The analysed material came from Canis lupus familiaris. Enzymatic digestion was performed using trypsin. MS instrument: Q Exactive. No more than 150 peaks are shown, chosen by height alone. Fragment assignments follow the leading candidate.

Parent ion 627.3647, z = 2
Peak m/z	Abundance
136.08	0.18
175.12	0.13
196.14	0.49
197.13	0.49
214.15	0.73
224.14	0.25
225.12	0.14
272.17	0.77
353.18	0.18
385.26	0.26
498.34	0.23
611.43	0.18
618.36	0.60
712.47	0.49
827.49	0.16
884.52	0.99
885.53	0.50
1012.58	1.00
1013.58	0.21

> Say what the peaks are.
175.12 y(1), 214.15 a(2), 224.14 b(2)-H2O, 225.12 b(2)-NH3, 272.17 y(2), 353.18 b(3)-NH3, 385.26 y(3), 498.34 y(4), 611.43 y(5), 618.36 precursor-H2O 2+, 712.47 y(6), 827.49 y(7), 884.52 y(8), 1012.58 y(9), 1013.58 y(9) 13C

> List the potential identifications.
1. QLQGDTLIIPR: 0.99

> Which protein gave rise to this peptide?
Basement membrane-specific heparan sulfate proteoglycan core protein (HSPG2, A0A8C0RAX9), residues 3208 to 3218; number of other genes with the same peptide: 1.

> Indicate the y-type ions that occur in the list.
y1, y2, y3, y4, y5, y6, y7, y8 and y9.